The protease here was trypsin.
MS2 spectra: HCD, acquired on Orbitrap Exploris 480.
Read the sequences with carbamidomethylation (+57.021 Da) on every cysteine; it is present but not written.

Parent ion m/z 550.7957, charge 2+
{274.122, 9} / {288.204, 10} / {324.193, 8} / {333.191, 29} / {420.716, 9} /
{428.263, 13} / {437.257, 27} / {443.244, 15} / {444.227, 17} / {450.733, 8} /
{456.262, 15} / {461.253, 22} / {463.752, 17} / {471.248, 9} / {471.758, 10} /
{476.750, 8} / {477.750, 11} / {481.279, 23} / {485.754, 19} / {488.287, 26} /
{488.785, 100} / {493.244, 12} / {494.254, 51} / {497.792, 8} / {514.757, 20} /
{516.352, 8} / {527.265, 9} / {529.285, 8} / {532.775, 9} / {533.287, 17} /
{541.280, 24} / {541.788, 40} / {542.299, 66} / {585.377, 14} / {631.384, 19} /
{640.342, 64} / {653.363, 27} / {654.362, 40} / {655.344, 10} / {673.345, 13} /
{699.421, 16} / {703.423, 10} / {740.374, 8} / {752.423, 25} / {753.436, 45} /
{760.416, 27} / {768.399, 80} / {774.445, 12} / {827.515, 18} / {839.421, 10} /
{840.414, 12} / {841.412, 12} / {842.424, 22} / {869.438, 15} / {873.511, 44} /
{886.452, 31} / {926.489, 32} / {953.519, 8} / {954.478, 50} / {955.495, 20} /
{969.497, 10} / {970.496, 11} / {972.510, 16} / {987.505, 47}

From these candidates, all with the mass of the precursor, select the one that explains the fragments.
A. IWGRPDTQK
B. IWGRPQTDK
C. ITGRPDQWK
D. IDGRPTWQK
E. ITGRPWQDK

Best fit: C

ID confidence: high
Assignments:
- y2, 333.191
- y3, 461.253
- y7, 886.452
- y8, 987.505
- y8 2+, 494.254
- b4, 428.263
- b6, 640.342
- b7, 768.399
- b8, 954.478
- b8 2+, 477.750
- y3-H2O, 443.244
- y3-NH3, 444.227
- y7-NH3, 869.438
- y8-H2O, 969.497
- a8, 926.489
- p-H2O 2+, 541.788
- y8-H2O iso1, 970.496